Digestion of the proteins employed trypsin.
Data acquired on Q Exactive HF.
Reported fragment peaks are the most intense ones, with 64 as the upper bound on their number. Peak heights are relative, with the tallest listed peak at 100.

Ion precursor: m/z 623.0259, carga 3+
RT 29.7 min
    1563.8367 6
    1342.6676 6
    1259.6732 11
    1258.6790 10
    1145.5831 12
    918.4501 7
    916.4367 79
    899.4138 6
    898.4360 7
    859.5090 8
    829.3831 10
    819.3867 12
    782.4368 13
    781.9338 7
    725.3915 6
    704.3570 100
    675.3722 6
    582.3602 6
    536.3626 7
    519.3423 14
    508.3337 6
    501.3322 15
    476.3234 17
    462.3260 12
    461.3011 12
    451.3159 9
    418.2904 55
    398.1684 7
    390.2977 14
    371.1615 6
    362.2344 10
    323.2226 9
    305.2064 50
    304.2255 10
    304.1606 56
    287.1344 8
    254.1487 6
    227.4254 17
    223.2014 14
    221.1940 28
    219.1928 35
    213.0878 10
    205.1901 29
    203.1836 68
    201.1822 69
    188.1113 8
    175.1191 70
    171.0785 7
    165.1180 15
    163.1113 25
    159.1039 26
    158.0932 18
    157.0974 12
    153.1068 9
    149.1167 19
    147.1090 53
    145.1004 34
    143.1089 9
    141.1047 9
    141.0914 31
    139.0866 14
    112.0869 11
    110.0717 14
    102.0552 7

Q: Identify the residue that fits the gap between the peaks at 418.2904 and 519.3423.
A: A difference of 101.0519 is observed; it matches threonine (T), residue mass 101.0477.

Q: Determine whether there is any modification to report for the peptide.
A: Affirmative: an iTRAQ 8-plex tag on the N-terminus and an iTRAQ 8-plex tag on K3.

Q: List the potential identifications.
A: (itraq8)-ITK(itraq8)PDGTIEER
Assignment confidence: 99%

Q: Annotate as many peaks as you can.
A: 102.06: immonium E, 112.09: immonium R-NH3, 158.09: y1-NH3, 175.12: y1, 287.13: y2-NH3, 304.16: y2, 390.30: a1, 418.29: b1, 476.32: b3 2+, 501.33: b2-H2O, 519.34: b2, 582.36: b5 2+, 704.36: y6, 725.39: y10 2+, 819.39: y7, 898.44: y8-H2O, 899.41: y8-NH3, 916.44: y8

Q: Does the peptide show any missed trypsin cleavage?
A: No missed cleavages.